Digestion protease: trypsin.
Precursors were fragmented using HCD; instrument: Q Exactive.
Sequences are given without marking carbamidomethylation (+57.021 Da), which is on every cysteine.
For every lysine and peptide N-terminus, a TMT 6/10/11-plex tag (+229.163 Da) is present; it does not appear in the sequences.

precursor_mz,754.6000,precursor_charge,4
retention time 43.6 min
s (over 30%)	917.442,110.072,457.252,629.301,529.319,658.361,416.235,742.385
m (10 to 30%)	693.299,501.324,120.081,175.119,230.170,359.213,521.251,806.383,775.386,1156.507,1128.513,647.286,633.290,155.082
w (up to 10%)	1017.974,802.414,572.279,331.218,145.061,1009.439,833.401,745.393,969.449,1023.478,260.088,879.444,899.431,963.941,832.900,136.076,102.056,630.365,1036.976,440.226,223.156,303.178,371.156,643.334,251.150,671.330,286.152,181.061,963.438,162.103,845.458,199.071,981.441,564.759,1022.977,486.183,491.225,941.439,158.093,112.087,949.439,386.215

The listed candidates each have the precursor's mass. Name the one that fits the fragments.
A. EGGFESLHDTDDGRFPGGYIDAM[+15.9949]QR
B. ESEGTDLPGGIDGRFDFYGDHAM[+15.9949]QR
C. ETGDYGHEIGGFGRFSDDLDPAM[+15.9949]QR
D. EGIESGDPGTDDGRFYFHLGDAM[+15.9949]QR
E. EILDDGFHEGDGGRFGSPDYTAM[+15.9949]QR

D fits best.

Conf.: 99%
Interpreted peaks: 175.119 y1; 303.178 y2; 521.251 y4; 693.299 y6; 806.383 y7; 359.213 b1; 416.235 b2; 529.319 b3; 658.361 b4; 745.393 b5; 802.414 b6; 917.442 b7; 963.438 b16^2+; 1036.976 b17^2+; 158.093 y1-NH3; 286.152 y2-NH3; 386.215 y3-CH4SO; 457.252 y4-CH4SO; 572.279 y5-CH4SO; 629.301 y6-CH4SO; 742.385 y7-CH4SO; 879.444 y8-CH4SO; 899.431 b7-H2O; 331.218 a1; 501.324 a3; 630.365 a4; 145.061 internal SG; 155.082 internal PG; 223.156 internal HL-CO; 251.150 internal HL; 260.088 internal SGD; 371.156 internal DPGT; 486.183 internal PGTDD; 102.056 imm E; 110.072 imm H; 112.087 imm R-NH3; 120.081 imm F; 136.076 imm Y; 230.170 intact tag; 963.941 b16^2+ iso1